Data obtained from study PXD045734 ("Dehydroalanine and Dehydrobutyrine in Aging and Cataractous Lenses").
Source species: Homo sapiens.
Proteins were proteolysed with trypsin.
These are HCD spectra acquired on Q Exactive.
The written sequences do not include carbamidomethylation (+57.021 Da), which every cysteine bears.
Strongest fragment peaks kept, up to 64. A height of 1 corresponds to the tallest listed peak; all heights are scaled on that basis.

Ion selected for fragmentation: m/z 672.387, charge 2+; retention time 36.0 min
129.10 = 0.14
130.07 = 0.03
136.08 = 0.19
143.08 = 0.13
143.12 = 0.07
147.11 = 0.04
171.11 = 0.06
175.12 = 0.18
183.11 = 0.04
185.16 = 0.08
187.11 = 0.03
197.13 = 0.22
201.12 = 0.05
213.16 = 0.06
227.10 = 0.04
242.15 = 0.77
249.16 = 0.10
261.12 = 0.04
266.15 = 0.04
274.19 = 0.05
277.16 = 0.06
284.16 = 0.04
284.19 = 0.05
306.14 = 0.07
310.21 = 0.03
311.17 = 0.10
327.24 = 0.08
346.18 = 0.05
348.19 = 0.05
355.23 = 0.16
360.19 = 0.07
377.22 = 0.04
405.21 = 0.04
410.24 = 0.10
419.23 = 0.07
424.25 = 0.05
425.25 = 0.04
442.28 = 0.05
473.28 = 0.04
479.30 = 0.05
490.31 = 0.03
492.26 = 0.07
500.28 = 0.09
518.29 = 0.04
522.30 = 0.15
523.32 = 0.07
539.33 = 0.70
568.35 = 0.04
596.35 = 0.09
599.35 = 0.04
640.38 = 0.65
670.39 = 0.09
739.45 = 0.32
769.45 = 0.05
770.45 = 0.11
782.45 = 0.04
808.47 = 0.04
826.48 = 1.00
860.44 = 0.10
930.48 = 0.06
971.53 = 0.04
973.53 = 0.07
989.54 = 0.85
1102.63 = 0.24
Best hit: AAVLYSVTPPAVR
Est. probability: 99%
Modified residues: none
Molecular formula: C62H102N16O17
Bonds covered: 10 of 12
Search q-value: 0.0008
Source protein: Lens fiber major intrinsic protein (MIP, P30301)
Position in protein: 101-113
Organism: Homo sapiens
Neutral mass: 1342.759 Da
Order not fixed by the main ion series: P10-A11
Fragment matches:
Y immonium 136.08
b2 143.08
int(AV-CO) 143.12
int(AV) 171.11
y1 175.12
int(VT-H2O) 183.11
int(VL-CO) 185.16
int(SV) 187.11
int(VT) 201.12
int(VL) 213.16
b3 242.15
int(LY-CO) 249.16
int(PPA) 266.15
y2 274.19
int(LY) 277.16
a4 327.24
b4 355.23
y4-NH3 425.25
y4 442.28
b5-H2O 500.28
y5-NH3 522.30
y5 539.33
y6 640.38
y7 739.45
y8-H2O 808.47
y8 826.48
y9-H2O 971.53
y9 989.54
y10 1102.63